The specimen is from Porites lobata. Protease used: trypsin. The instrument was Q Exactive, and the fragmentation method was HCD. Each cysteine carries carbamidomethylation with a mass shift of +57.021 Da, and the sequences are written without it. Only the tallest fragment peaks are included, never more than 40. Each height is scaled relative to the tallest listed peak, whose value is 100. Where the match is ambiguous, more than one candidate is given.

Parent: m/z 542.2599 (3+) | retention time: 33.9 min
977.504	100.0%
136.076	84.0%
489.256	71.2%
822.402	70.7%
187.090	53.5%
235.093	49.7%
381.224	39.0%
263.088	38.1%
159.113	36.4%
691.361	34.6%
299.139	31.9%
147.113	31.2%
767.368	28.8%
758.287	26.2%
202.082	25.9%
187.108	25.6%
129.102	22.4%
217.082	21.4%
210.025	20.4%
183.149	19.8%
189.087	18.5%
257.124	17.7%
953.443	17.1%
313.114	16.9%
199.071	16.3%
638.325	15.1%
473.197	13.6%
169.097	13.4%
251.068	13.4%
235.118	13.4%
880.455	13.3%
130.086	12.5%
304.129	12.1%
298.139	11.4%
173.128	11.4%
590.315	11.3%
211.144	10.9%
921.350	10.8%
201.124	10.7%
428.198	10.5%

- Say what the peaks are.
  y1+ +K (147.113), y3+ +PH (381.224), y5+ +EQ (638.325), y6+ +E (767.368), y7+ +L (880.455), y8+ +P (977.504), y8++ (489.256), b2+ +VS (187.108), y1-H2O+ (129.102), y1-NH3+ (130.086), b2-H2O+ (169.097), b3-H2O+ (298.139), a2+ (159.113), int(SGG) (202.082)

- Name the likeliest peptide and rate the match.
  VSESGGMPLEEQPHK
Assignment confidence: 0.99

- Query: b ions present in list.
  b2.

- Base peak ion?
  m/z 977.504, ion y8+, the last 8 residues (PLEEQPHK), charge 1+.

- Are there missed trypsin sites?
  None present.